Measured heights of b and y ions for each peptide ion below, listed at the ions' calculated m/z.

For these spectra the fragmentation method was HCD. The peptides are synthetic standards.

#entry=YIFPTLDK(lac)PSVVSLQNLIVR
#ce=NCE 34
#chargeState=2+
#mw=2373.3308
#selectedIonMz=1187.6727
peak_mz  Abund  ion
175.119  11  y1
274.187  2  y2
277.155  16  b2
387.271  4  y3
424.223  3  b3
500.355  2  y4
614.398  3  y5
742.457  6  y6
762.959  3  y13++
855.541  3  y7
942.573  17  y8
1041.641  16  y9
1140.710  5  y10
1227.742  8  y11
1324.795  100  y12
1524.911  21  y13
1639.938  17  y14
1753.022  4  y15
1854.069  2  y16
1951.122  5  y17

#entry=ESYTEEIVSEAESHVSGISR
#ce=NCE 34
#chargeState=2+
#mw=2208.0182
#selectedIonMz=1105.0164
peak_mz  Abund  ion
175.119  100  y1
217.082  20  b2
262.151  15  y2
519.289  12  y5
618.357  11  y6
842.448  21  y8
1042.528  14  y10
1171.570  14  y11
1258.602  34  y12
1357.671  29  y13
1367.585  29  b12

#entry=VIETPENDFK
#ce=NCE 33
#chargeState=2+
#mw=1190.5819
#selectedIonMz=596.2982
peak_mz  Abund  ion
147.113  8  y1
213.160  44  b2
294.181  21  y2
342.202  10  b3
375.177  13  y6++
409.208  8  y3
425.701  1  y7++
443.250  3  b4
523.251  18  y4
546.764  1  y9++
652.294  6  y5
749.346  100  y6
850.394  46  y7
979.437  72  y8
1092.521  16  y9

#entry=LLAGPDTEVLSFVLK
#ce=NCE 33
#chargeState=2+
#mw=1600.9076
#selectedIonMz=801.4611
peak_mz  Abund  ion
147.113  18  y1
227.175  100  b2
260.197  29  y2
298.213  13  b3
355.234  6  b4
359.265  15  y3
506.334  17  y4
567.314  2  b6
593.366  43  y5
624.348  41  y11++
652.858  8  y12++
668.361  1  b7
688.377  2  y13++
706.450  50  y6
744.919  1  y14++
797.404  1  b8
805.518  47  y7
896.472  2  b9
934.561  37  y8
1035.609  43  y9
1150.635  29  y10
1247.688  41  y11
1304.710  47  y12
1375.747  49  y13
1488.831  2  y14

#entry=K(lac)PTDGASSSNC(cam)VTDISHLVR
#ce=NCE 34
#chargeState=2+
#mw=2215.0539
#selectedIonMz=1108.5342
peak_mz  Abund  ion
175.119  79  y1
274.187  32  y2
298.176  50  b2
387.271  44  y3
399.224  48  b3
514.251  50  b4
524.330  42  y4
571.272  15  b5
611.362  100  y5
642.309  34  b6
724.446  93  y6
839.473  39  y7
940.521  73  y8
1039.589  32  y9
1702.818  13  y16

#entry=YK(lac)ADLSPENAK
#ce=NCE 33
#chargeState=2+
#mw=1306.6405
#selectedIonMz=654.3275
peak_mz  Abund  ion
147.113  9  y1
218.150  4  y2
332.193  13  y3
364.187  41  b2
435.224  13  b3
461.235  2  y4
550.251  4  b4
558.288  61  y5
572.796  5  y10++
645.320  29  y6
663.335  2  b5
750.367  2  b6
758.404  20  y7
873.431  33  y8
944.468  100  y9
1090.505  1  b9
1144.584  8  y10

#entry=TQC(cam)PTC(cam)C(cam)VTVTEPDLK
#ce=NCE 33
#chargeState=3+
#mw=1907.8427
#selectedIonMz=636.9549
peak_mz  Abund  ion
147.113  71  y1
260.197  100  y2
472.277  6  y4
661.310  13  y11++

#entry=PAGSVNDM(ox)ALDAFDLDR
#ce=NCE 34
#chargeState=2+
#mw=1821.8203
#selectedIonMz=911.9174
peak_mz  Abund  ion
169.097  38  b2
175.119  100  y1
226.119  45  b3
290.146  11  y2
313.151  41  b4
403.230  41  y3
412.219  11  b5
518.257  21  y4
518.259  21  y9++
526.262  11  b6
641.289  16  b7
665.325  15  y5
736.362  72  y6
851.389  45  y7
964.473  39  y8
1035.510  44  y9
1182.546  16  y10
1297.573  7  y11
1411.616  15  y12
1510.684  8  y13

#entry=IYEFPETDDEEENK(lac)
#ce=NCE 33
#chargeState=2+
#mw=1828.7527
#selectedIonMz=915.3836
peak_mz  Abund  ion
277.155  100  b2
333.177  13  y2
406.197  50  b3
462.219  15  y3
591.262  11  y4
639.254  18  y10++
1051.406  13  y8
1277.502  81  y10
1424.570  13  y11